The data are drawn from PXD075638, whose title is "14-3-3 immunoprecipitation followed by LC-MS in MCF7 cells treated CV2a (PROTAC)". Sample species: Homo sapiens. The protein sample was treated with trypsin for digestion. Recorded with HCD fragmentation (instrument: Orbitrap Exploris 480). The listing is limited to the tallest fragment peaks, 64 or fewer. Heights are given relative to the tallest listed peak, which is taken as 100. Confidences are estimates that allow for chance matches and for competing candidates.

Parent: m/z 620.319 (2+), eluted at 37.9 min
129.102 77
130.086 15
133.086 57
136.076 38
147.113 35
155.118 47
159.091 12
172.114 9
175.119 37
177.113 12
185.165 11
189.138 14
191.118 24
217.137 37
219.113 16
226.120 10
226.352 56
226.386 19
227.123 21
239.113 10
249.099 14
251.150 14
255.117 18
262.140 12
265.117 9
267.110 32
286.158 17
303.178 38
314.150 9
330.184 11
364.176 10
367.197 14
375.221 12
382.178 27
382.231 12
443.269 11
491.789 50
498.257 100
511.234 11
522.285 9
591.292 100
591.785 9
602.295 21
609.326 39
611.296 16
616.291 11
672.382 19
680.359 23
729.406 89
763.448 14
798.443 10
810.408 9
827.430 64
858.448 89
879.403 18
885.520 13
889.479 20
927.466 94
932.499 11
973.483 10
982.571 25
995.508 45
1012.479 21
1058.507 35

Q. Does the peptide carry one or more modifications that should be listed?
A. No modifications to list.

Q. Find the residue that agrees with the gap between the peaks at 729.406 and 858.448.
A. With a residue mass of 129.043, glutamate (E) matches the gap of 129.042.

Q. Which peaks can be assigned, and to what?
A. 175.119 -> y1 +R, 672.382 -> y5, 729.406 -> y6 +G, 858.448 -> y7 +E, 995.508 -> y8 +H, 498.257 -> y8^2, 511.234 -> b4, 227.123 -> b2-H2O, 364.176 -> b3-H2O, 217.137 -> a2, 159.091 -> imm(W)

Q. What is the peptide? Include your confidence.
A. MIHEGPLTWR (confident)

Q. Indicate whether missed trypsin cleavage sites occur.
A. No site was missed.

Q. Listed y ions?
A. y1, y5, y6, y7 and y8.

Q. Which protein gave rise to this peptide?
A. Rho guanine nucleotide exchange factor 11 (ARHGEF11, O15085), residues 966 to 975.

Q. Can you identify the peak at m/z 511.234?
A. The peak at m/z 511.234 is assigned to b4, which represents the first 4 residues (MIHE), charge 1+.